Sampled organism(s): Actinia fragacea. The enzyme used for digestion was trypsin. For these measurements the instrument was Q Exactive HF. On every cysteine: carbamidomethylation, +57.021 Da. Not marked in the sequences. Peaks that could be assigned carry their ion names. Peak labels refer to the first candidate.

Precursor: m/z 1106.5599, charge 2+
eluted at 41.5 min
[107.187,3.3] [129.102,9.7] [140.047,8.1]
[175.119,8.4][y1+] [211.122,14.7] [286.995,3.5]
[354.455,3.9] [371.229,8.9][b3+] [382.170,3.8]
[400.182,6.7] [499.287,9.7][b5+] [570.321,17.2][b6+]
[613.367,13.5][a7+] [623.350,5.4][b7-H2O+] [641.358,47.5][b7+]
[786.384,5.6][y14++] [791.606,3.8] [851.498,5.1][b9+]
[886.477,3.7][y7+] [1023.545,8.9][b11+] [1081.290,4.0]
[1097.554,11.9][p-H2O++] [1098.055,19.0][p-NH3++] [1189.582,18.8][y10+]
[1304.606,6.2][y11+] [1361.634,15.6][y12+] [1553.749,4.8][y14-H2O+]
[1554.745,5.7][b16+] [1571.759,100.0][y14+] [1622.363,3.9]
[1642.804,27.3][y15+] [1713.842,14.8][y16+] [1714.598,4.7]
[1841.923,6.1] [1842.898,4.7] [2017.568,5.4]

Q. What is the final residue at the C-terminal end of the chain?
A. Arginine, symbol R.

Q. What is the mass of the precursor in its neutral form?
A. 2211.105 Da, which is the difference m/z − 1.00728 multiplied by 2.

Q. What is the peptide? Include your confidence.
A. {"KLEGAAAPLGDSSENNQLLER": "99%"}